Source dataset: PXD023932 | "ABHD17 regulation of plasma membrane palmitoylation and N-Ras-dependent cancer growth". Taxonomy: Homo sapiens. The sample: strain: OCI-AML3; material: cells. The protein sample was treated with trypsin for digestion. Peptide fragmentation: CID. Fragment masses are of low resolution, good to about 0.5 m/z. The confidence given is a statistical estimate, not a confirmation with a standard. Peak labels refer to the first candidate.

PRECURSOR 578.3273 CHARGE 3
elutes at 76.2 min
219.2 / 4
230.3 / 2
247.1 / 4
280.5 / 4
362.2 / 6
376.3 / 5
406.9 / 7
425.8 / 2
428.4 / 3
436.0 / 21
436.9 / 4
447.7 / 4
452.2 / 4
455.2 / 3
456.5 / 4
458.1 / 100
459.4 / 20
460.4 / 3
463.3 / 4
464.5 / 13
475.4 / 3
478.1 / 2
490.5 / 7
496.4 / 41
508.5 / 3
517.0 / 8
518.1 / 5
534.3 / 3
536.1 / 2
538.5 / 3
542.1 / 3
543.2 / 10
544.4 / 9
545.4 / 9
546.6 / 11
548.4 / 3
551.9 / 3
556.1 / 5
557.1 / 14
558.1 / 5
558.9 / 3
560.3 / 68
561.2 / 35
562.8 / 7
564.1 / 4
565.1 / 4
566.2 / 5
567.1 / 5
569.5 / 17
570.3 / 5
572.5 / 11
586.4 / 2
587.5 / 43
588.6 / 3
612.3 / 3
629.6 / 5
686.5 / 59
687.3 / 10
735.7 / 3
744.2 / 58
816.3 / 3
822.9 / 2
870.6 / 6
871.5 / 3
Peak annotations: y(1) (376.3); y(2) (463.3); y(3) (560.3); y(5)(2+) (517.0); y(8)(2+) (686.5); y(8)(3+) (458.1); y(9)(2+) (744.2); y(9)(3+) (496.4); b(2) (247.1); b(3) (362.2); b(7) (816.3); b(8)(2+) (587.5); a(2) (219.2); p-H2O(3+) (572.5)
Putative IDs: {"VFDPQNDK(tmt)PSK(tmt)": 0.99}
Mods: a TMT 6/10/11-plex tag on K8 and a TMT 6/10/11-plex tag on K11
Molecular formula: C72[13C]8H127N17[15N]2O23
Theoretical neutral mass: 1731.9561 Da
Cleavages seen: 7 of 10
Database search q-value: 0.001
Source protein: Actin-related protein 2/3 complex subunit 3 (ARPC3, O15145)
Organism: Homo sapiens
Residues whose order the peaks leave open: V1-F2, P4-N6